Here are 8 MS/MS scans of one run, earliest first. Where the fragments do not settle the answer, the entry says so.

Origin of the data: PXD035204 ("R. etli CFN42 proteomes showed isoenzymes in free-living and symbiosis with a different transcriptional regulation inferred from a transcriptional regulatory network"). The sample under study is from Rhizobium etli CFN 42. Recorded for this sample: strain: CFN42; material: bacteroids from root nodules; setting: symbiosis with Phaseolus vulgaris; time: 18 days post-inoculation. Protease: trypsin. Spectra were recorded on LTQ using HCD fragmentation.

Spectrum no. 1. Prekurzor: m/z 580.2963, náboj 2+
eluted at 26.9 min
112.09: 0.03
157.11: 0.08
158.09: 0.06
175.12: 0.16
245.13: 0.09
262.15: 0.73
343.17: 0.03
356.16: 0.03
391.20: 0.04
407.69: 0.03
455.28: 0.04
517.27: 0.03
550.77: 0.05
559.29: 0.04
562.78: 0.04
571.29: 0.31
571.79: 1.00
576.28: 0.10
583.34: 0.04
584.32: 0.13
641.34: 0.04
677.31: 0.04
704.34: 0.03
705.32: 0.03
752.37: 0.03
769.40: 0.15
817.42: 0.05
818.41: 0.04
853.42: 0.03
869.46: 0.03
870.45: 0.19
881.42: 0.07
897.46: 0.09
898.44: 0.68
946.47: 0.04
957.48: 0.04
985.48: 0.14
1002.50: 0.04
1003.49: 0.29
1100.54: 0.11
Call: RGQ(+0.98)IQGQESR
Reliability: 70%
Close rivals: RGQIQ(+0.98)GQESR - 30%
Positional isomers that this scan does not fully resolve.
Explained peaks (first sequence):
- precursor-NH3²⁺, 571.79
- y2, 262.15
- b8, 898.44
- precursor-H2O²⁺, 571.29
- y9, 1003.49
- a8, 870.45
- y1, 175.12
- b7, 769.40
- b9, 985.48
- b5, 584.32
- y5, 576.28
- y2-NH3, 245.13
- y1-H2O, 157.11
- b8-NH3, 881.42
- y1-NH3, 158.09
- y7, 817.42
- y3, 391.20
- a9, 957.48
- y8, 946.47
- b6, 641.34
- b3, 343.17
- y6, 704.34
- immonium R-NH3, 112.09
- b7-NH3, 752.37

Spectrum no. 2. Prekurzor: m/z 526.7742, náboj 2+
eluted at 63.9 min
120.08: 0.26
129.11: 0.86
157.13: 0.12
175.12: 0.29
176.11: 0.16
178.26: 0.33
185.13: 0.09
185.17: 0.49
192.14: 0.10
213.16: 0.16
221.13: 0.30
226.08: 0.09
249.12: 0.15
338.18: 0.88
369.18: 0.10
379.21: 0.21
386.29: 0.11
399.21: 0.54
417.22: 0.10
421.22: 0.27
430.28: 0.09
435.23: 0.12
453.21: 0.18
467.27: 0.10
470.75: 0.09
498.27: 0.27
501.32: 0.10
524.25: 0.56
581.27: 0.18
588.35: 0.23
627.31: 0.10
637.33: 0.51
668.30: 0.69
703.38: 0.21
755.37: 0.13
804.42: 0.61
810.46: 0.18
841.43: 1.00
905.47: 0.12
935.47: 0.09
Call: FTTDSAAALR
Reliability: 99%
Calculated monoisotopic mass: 1051.5298 Da | Precursor error: +3.8 ppm | Matched intensity: 21%
Explained peaks:
- y8, 804.42
- a2, 221.13
- y1, 175.12
- immonium F, 120.08
- y6, 588.35
- y7, 703.38
- b2, 249.12
- y9, 905.47
- y5, 501.32
- y4, 430.28

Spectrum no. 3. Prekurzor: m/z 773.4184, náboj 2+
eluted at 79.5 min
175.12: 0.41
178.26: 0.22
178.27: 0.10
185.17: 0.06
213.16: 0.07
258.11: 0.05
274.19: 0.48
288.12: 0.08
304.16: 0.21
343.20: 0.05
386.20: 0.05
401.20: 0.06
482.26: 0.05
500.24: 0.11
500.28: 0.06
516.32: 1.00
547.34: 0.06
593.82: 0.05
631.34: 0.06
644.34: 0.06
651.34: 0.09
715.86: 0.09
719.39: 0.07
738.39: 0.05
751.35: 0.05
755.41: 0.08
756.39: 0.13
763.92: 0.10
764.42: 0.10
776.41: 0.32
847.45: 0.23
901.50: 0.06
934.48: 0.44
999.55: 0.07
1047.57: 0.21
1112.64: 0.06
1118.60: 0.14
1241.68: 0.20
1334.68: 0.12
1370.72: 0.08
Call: IATSRDELILEER selected as M+1
Reliability: 60%
Explained peaks:
- y1, 175.12
- y2, 304.16
- b11, 1241.68
- precursor-H2O²⁺ M+1, 764.42
- precursor-H2O²⁺, 763.92
- b12, 1370.72
- b9, 999.55
- y7, 901.50
- b6, 644.34
- b9²⁺, 500.28
- b10, 1112.64

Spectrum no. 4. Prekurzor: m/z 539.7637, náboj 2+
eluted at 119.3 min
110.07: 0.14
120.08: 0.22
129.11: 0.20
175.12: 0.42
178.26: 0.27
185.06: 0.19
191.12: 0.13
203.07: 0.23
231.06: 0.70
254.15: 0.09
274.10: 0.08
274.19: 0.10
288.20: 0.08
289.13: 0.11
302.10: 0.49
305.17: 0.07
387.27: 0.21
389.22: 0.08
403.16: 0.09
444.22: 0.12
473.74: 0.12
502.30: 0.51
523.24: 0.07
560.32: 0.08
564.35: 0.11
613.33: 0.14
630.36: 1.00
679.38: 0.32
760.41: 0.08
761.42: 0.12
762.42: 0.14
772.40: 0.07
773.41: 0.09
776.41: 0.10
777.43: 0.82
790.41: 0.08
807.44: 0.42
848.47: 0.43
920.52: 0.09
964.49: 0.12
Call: N(+0.98)DAFQDLVR
Reliability: 95%
Calculated monoisotopic mass: 1077.5091 Da | Precursor error: +3.5 ppm | Matched intensity: 61%
Explained peaks:
- y5, 630.36
- y6, 777.43
- b2, 231.06
- y4, 502.30
- b3, 302.10
- y7, 848.47
- y1, 175.12
- a2, 203.07
- immonium F, 120.08
- y3, 387.27
- y5-NH3, 613.33
- y2, 274.19
- y6-NH3, 760.41
- a3, 274.10
- y6²⁺, 389.22

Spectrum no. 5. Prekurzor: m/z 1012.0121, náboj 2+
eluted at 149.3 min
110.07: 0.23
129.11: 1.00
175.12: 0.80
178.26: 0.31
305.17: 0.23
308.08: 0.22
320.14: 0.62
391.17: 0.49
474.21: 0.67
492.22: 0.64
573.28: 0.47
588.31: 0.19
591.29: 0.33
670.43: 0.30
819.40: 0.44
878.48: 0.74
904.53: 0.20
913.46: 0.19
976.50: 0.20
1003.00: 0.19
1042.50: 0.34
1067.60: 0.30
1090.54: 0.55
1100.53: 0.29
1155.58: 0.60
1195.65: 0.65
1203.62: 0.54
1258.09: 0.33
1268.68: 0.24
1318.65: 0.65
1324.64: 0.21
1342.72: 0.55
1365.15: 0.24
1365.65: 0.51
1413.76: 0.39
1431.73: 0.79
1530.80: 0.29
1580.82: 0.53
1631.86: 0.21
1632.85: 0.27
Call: LGANSPSQILEQQSTFFR
Reliability: 90%
Calculated monoisotopic mass: 2022.0171 Da | Precursor error: -3.7 ppm | Matched intensity: 16%
Explained peaks:
- y1, 175.12
- y9, 1155.58
- y13, 1580.82
- y8, 1042.50
- y10, 1268.68
- y7, 913.46

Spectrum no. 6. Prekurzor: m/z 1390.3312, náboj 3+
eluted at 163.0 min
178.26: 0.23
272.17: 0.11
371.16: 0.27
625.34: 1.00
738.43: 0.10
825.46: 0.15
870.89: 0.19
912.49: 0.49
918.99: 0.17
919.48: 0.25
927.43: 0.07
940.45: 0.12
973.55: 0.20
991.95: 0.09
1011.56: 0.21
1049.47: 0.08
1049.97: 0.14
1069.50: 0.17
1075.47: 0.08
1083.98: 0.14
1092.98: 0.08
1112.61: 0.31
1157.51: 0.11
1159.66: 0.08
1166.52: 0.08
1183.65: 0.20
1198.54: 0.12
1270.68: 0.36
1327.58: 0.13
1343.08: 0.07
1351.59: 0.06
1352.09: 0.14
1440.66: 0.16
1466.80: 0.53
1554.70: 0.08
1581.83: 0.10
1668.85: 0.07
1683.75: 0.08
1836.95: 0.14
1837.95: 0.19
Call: STHDRETLEEELNEGLEDSFPASDPVSATVSSIPANAPR selected as M+1
Reliability: 99%
Calculated monoisotopic mass: 4166.9516 Da | Matched intensity: 92%
Explained peaks:
- y6, 625.34
- y15, 1466.80
- y9, 912.49
- y13, 1270.68
- y11, 1112.61
- internal PASD, 371.16
- y19²⁺ M+1, 919.48
- y10, 1011.56
- y12, 1183.65
- y19 M+1, 1837.95
- b15²⁺, 870.89
- y19²⁺, 918.99
- b9, 1069.50
- b12, 1440.66
- y8, 825.46
- b18²⁺ M+1, 1049.97
- b24²⁺ M+1, 1352.09
- b19-H2O²⁺, 1083.98
- y19, 1836.95
- b11, 1327.58
- b8, 940.45
- b10, 1198.54
- y2, 272.17
- b20-H2O²⁺, 1157.51
- y7, 738.43
- y16, 1581.83
- b17²⁺, 991.95
- b14, 1683.75
- b19²⁺, 1092.98
- b20²⁺, 1166.52
- b18²⁺, 1049.47
- b13, 1554.70
- b16²⁺, 927.43
- b24-NH3²⁺, 1343.08
- y17, 1668.85
- b24²⁺, 1351.59

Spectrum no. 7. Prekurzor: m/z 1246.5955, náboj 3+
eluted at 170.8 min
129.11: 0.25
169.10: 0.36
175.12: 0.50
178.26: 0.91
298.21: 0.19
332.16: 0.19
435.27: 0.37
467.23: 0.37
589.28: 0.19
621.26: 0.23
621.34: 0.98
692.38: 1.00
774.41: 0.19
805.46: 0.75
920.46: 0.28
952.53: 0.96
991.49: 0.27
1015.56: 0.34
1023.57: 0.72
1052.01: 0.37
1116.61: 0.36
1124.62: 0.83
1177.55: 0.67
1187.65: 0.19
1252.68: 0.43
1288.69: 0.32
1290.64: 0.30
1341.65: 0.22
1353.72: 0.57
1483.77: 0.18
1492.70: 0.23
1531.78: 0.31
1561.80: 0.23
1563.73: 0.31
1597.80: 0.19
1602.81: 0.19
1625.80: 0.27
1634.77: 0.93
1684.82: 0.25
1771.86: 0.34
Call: DIHTPVGAEAGEISDAAPAYSSDETQTAFLAGEFIR selected as M+1
Reliability: 99%
Calculated monoisotopic mass: 3735.7540 Da | Matched intensity: 75%
Explained peaks:
- y6, 692.38
- y5, 621.34
- y8, 952.53
- b17, 1634.77
- y10, 1124.62
- y7, 805.46
- y9, 1023.57
- b12, 1177.55
- y12, 1353.72
- y1, 175.12
- y11, 1252.68
- b4, 467.23
- y19²⁺, 1052.01
- y3, 435.27
- internal AP, 169.10
- y16, 1771.86
- b16, 1563.73
- b13, 1290.64
- b9, 920.46
- b10, 991.49
- y15, 1684.82
- b15, 1492.70
- internal PAYSSD, 621.26
- internal PAY, 332.16
- y14, 1597.80
- b12²⁺, 589.28

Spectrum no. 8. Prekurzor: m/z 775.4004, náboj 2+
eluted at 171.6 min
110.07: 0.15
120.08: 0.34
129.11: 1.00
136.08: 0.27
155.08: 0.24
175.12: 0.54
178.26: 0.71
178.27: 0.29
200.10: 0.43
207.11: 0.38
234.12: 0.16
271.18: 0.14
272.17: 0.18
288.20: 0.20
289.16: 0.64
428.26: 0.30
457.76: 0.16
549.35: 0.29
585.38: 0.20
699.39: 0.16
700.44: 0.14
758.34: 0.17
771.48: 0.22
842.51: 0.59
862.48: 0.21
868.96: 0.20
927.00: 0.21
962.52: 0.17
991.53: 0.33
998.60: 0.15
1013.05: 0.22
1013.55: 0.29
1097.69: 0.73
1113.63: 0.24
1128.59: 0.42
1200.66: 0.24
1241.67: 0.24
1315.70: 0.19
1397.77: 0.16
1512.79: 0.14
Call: SFDSN(+0.98)GVAAIEGLIR
Reliability: 99%
Calculated monoisotopic mass: 1548.7784 Da | Precursor error: +5.1 ppm | Matched intensity: 28%
Explained peaks:
- y8, 842.51
- y1, 175.12
- a2, 207.11
- immonium F, 120.08
- y11, 1113.63
- y12, 1200.66
- y7, 771.48
- y2, 288.20
- y13, 1315.70
- y10, 998.60
- y2-NH3, 271.18
- y6, 700.44